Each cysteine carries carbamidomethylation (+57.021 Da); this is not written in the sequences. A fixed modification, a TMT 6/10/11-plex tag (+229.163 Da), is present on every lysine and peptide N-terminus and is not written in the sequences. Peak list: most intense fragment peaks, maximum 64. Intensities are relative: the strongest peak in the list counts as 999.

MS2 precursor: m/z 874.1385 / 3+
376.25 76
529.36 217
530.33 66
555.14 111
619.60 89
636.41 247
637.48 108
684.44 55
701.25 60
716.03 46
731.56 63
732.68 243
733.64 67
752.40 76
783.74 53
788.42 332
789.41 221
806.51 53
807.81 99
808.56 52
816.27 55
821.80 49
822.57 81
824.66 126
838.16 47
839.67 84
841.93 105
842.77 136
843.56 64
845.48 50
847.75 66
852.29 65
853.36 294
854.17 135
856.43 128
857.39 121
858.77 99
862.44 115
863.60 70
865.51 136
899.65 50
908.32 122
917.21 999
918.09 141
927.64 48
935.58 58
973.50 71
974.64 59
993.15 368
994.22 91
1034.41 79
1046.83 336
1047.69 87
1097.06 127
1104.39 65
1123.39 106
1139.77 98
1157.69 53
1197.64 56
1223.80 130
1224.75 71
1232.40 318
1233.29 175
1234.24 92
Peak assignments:
mz,ion
636.41,y(3)
555.14,y(5)²⁺
732.68,y(8)²⁺
824.66,y(10)²⁺
853.36,y(11)²⁺
917.21,y(13)²⁺
1046.83,y(16)²⁺
1104.39,y(17)²⁺
1139.77,y(18)²⁺
529.36,b(3)
788.42,b(6)
845.48,b(7)
973.50,b(9)
1157.69,b(11)
935.58,b(15)²⁺
993.15,b(16)²⁺
1123.39,b(18)²⁺
530.33,b(3) 13C
637.48,y(3) 13C
Peptide matches:
1. LADSGDGAGPSPEEKDFLK | 99%
Modifications: only the fixed ones
Formula: C107[13C]12H189N24[15N]3O38
Monoisotopic mass: 2619.4000 Da
Mass error: -2.4 ppm
Bond coverage: 12 of 18
Protein match: G-patch domain and KOW motifs-containing protein (GPKOW, Q92917)
Protein positions: 32-50
Protein's organism: Homo sapiens
Precursor neutral mass: 2619.394 Da
Order taken from the database: S4-D6, P10-S11, P12-E14, F17-L18

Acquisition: The sample was sourced from Homo sapiens. Enzymatic digestion was performed using trypsin. Instrument used: Orbitrap Fusion. Fragmentation used: CID. Expect fragment mass errors of up to 0.5 m/z.